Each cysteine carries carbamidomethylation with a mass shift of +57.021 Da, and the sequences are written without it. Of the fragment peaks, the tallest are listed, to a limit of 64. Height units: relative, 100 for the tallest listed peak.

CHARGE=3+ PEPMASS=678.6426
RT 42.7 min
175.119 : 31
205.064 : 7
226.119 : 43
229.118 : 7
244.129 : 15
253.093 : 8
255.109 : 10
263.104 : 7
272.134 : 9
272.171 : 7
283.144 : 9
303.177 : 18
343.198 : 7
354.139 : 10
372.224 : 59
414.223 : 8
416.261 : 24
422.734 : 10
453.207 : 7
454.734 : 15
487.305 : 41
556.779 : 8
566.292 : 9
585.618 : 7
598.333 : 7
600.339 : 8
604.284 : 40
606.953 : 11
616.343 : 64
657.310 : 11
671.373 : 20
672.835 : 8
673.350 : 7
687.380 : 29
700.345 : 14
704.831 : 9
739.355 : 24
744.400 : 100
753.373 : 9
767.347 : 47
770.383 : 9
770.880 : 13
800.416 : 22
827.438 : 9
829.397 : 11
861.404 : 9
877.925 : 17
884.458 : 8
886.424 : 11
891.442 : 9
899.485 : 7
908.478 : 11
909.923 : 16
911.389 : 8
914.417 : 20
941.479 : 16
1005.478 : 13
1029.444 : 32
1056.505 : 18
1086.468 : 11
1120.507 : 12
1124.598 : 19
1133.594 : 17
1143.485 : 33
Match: DRFGQYFDGGM[Oxidation]GAEALQR, probability 99%
Modified residues: oxidation on M11
Theoretical neutral mass: 2032.9061 Da
Precursor error: -0.1 ppm
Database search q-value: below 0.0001
Protein match: DNA-directed RNA polymerase subunit beta' (rpoC, Q0RRS9)
Observed mass: 2032.906 Da
What each peak is:
175.119 : 31 = y1
205.064 : 7 = int GM[Oxidation]
226.119 : 43 = none
229.118 : 7 = none
244.129 : 15 = none
253.093 : 8 = none
255.109 : 10 = b2-NH3
263.104 : 7 = int FD
272.134 : 9 = b2
272.171 : 7 = none
283.144 : 9 = none
303.177 : 18 = y2
343.198 : 7 = none
354.139 : 10 = none
372.224 : 59 = none
414.223 : 8 = none
416.261 : 24 = y3
422.734 : 10 = none
453.207 : 7 = none
454.734 : 15 = none
487.305 : 41 = none
556.779 : 8 = none
566.292 : 9 = none
585.618 : 7 = none
598.333 : 7 = y5-H2O
600.339 : 8 = none
604.284 : 40 = b5
606.953 : 11 = none
616.343 : 64 = y5
657.310 : 11 = precursor-CH4SO 3+
671.373 : 20 = none
672.835 : 8 = none
673.350 : 7 = none
687.380 : 29 = y6
700.345 : 14 = none
704.831 : 9 = none
739.355 : 24 = a6
744.400 : 100 = y7
753.373 : 9 = none
767.347 : 47 = b6
770.383 : 9 = none
770.880 : 13 = none
800.416 : 22 = none
827.438 : 9 = y8-CH4SO
829.397 : 11 = none
861.404 : 9 = none
877.925 : 17 = none
884.458 : 8 = y9-CH4SO
886.424 : 11 = a7
891.442 : 9 = y8
899.485 : 7 = none
908.478 : 11 = none
909.923 : 16 = none
911.389 : 8 = none
914.417 : 20 = b7
941.479 : 16 = y10-CH4SO
1005.478 : 13 = y10
1029.444 : 32 = b8
1056.505 : 18 = y11-CH4SO
1086.468 : 11 = b9
1120.507 : 12 = y11
1124.598 : 19 = none
1133.594 : 17 = none
1143.485 : 33 = b10

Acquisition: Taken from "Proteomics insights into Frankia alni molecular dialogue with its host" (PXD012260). The specimen is from Frankia alni ACN14a. The sample: strain: ACN14a. Proteins were subjected to digestion with trypsin. Mass spectrometer used: Q Exactive.